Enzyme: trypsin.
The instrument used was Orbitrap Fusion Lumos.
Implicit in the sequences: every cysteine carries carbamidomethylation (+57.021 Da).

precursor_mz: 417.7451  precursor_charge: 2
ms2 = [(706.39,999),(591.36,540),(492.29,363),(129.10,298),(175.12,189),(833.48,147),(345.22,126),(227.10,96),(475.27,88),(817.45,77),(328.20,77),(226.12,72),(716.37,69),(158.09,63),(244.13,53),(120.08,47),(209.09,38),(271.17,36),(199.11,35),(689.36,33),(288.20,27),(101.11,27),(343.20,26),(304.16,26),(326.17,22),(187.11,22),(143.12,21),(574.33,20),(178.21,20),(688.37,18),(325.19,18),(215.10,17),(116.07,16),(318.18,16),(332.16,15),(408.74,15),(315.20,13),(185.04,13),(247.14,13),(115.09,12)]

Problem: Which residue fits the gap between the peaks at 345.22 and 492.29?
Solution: The two peaks differ by 147.07; this matches phenylalanine (F), residue mass 147.07.

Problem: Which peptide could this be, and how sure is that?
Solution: KDVFGLR
How sure: 0.99

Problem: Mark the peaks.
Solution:
175.12: y1
288.20: y2
345.22: y3
492.29: y4
591.36: y5
706.39: y6
244.13: b2
343.20: b3
158.09: y1-NH3
271.17: y2-NH3
328.20: y3-NH3
475.27: y4-NH3
574.33: y5-NH3
688.37: y6-H2O
689.36: y6-NH3
226.12: b2-H2O
227.10: b2-NH3
325.19: b3-H2O
326.17: b3-NH3
101.11: a1
315.20: a3
408.74: prec-H2O++
187.11: internal DV-CO
215.10: internal DV
247.14: internal VF
304.16: internal VFG
318.18: internal FGL
120.08: Imm-F